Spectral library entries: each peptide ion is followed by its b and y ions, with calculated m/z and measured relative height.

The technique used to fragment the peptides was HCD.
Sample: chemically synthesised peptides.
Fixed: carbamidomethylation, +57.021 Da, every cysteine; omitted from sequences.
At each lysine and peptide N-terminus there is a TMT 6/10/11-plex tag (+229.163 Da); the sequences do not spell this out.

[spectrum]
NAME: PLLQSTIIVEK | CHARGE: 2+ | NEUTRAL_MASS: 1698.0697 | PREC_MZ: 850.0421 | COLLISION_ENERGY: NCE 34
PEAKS
- 440.307 100% = b2
- 376.276 94% = y1
- 553.391 90% = b3
- 505.318 59% = y2
- 681.450 54% = b4
- 604.387 52% = y3
- 717.471 42% = y4
- 1018.635 33% = y7
- 982.613 30% = b7
- 869.529 29% = b6
- 1146.693 27% = y8
- 1095.698 26% = b8
- 768.482 22% = b5
- 830.555 21% = y5
- 931.603 18% = y6
- 1194.766 16% = b9
- 1259.777 15% = y9
- 1323.808 11% = b10
- 327.223 4% = b1
- 1372.861 4% = y10

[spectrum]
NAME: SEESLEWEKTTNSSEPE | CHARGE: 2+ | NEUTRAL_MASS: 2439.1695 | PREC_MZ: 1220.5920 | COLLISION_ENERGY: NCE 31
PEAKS
- 1098.539 100% = b15 2+
- 904.446 16% = b6
- 1034.018 16% = b14 2+
- 946.986 15% = b12 2+
- 990.502 15% = b13 2+
- 245.113 12% = y2
- 1090.525 9% = b7
- 575.287 8% = b3
- 1219.568 8% = b8
- 775.404 7% = b5
- 788.917 7% = b9 2+
- 889.964 7% = b11 2+
- 446.245 6% = b2
- 839.440 6% = b10 2+
- 1147.065 6% = b16 2+
- 662.319 5% = b4
- 1350.659 4% = y10
- 1536.738 4% = y11
- 317.202 3% = b1
- 1576.826 2% = b9
- 374.156 1% = y3
- 1677.874 1% = b10

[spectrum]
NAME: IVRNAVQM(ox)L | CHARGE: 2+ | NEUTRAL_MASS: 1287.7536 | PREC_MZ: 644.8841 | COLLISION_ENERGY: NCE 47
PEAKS
- 343.254 100% = b1
- 392.256 81% = b5 2+
- 505.819 72% = b7 2+
- 442.323 68% = b2
- 356.737 65% = b4 2+
- 441.790 54% = b6 2+
- 132.102 33% = y1
- 882.572 29% = b6
- 424.226 26% = y7 2+
- 783.504 23% = b5
- 598.424 12% = b3
- 712.467 12% = b4
- 279.137 9% = y2
- 1010.631 7% = b7
- 407.196 4% = y3

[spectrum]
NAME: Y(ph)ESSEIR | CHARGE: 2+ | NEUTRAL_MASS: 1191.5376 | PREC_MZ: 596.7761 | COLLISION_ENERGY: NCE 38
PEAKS
- 288.203 100% = y2
- 175.119 80% = y1
- 905.349 68% = b5
- 1018.433 16% = b6
- 591.310 15% = y5
- 602.242 15% = b2
- 473.200 13% = b1
- 776.307 12% = b4
- 689.274 9% = b3
- 720.352 6% = y6
- 504.278 4% = y4
- 417.246 3% = y3

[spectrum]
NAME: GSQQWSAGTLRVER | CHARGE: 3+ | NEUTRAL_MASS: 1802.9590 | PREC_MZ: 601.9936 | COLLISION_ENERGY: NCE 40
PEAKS
- 630.341 100% = b4
- 175.119 91% = y1
- 502.282 73% = b3
- 374.224 28% = b2
- 815.431 26% = b13 2+
- 816.420 22% = b5
- 403.230 18% = y3
- 287.192 12% = b1
- 701.375 11% = b11 2+
- 988.553 11% = y9
- 304.162 8% = y2
- 587.820 8% = y10 2+
- 451.264 7% = y8 2+
- 494.780 7% = y9 2+
- 903.452 7% = b6
- 759.395 6% = y13 2+
- 830.484 6% = y7
- 901.521 6% = y8
- 415.746 5% = y7 2+
- 651.849 5% = y11 2+
- 336.711 4% = y5 2+
- 715.879 4% = y12 2+
- 750.910 4% = b12 2+
- 974.489 4% = b7
- 1031.511 4% = b8
- 1174.633 4% = y10
- 280.169 2% = y4 2+
- 559.331 2% = y4
- 773.463 2% = y6
- 672.415 1% = y5
- 1245.642 1% = b10

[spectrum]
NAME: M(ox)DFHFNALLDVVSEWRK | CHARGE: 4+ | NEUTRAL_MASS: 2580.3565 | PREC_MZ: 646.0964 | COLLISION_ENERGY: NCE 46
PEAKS
- 492.233 100% = b2
- 639.301 80% = b3
- 376.276 68% = y1
- 566.837 50% = y7 2+
- 388.684 49% = b4 2+
- 359.732 35% = y3 2+
- 519.239 31% = b6 2+
- 680.893 29% = y9 2+
- 611.300 24% = b8 2+
- 718.456 19% = y3
- 624.351 18% = y8 2+
- 776.360 17% = b4
- 554.758 15% = b7 2+
- 1033.599 15% = y6
- 934.531 14% = y5
- 517.303 13% = y6 2+
- 1247.695 12% = y8
- 737.435 11% = y10 2+
- 1132.668 11% = y7
- 467.769 10% = y5 2+
- 462.218 9% = b5 2+
- 829.975 8% = y12 2+
- 424.253 5% = y4 2+

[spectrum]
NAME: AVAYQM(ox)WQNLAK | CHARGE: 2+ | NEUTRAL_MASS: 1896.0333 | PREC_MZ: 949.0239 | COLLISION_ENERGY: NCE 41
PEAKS
- 301.207 100% = b1
- 400.276 91% = b2
- 471.313 89% = b3
- 376.276 48% = y1
- 762.435 45% = b5
- 634.376 41% = b4
- 447.313 34% = y2
- 674.440 18% = y4
- 560.397 16% = y3
- 802.498 11% = y5
- 988.578 9% = y6
- 909.470 4% = b6

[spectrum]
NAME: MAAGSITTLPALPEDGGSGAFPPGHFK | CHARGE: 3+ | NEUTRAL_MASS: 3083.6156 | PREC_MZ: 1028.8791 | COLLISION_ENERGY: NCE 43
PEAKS
- 647.338 100% = b5
- 911.530 90% = y6
- 376.276 84% = y1
- 814.477 59% = y5
- 760.422 55% = b6
- 523.344 54% = y2
- 432.248 29% = b2
- 861.470 29% = b7
- 361.211 28% = b1
- 962.518 28% = b8
- 456.269 27% = y6 2+
- 1075.602 26% = b9
- 560.306 25% = b4
- 330.705 22% = y3 2+
- 503.285 22% = b3
- 717.424 17% = y4
- 660.403 16% = y3
- 1058.599 12% = y7

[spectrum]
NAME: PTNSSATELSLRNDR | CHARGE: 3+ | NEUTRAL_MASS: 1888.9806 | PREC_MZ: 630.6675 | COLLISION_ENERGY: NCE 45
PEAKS
- 175.119 100% = y1
- 542.314 26% = b3
- 716.378 25% = b5
- 629.346 17% = b4
- 428.271 15% = b2
- 787.415 14% = b6
- 437.249 10% = y7 2+
- 888.462 10% = b7
- 290.146 9% = y2
- 404.189 9% = y3
- 1017.505 8% = b8
- 858.442 6% = b14 2+
- 760.406 4% = y6
- 674.844 3% = y12 2+
- 327.223 2% = b1
- 380.707 2% = y6 2+
- 587.812 2% = y10 2+

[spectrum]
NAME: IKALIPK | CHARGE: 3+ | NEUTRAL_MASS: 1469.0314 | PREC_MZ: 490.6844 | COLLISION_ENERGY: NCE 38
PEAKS
- 473.328 100% = y2
- 442.820 85% = b4 2+
- 499.362 45% = b5 2+
- 386.278 34% = b3 2+
- 376.276 14% = y1
- 564.399 14% = y6 2+
- 350.760 13% = b2 2+
- 586.413 10% = y3
- 884.633 9% = b4
- 237.168 8% = y2 2+
- 343.254 8% = b1
- 997.717 6% = b5
- 771.549 5% = b3
- 770.534 4% = y5
- 699.497 3% = y4
- 700.512 3% = b2

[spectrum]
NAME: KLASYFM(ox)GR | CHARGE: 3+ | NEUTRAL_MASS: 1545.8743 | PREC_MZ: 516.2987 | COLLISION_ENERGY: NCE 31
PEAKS
- 584.860 100% = b6 2+
- 386.278 91% = b3 2+
- 350.760 61% = b2 2+
- 294.218 57% = b1 2+
- 429.794 56% = b4 2+
- 658.378 46% = b7 2+
- 175.119 33% = y1
- 686.889 29% = b8 2+
- 776.340 27% = y6
- 847.377 14% = y7
- 232.140 11% = y2
- 960.461 10% = y8
- 526.244 7% = y4
- 587.428 7% = b1
- 858.581 5% = b4
- 1021.645 5% = b5

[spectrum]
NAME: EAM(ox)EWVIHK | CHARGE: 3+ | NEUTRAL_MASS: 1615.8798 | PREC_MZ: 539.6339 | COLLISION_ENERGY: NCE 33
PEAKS
- 513.335 100% = y2
- 257.171 76% = y2 2+
- 376.276 58% = y1
- 626.419 51% = y3
- 706.328 44% = b4
- 313.713 35% = y3 2+
- 892.407 23% = b5
- 991.476 20% = b6
- 725.487 11% = y4
- 363.247 8% = y4 2+
- 456.287 8% = y5 2+
- 577.285 7% = b3
- 1104.560 7% = b7
- 430.250 5% = b2
- 359.213 4% = b1
- 621.313 2% = b8 2+
- 520.808 1% = y6 2+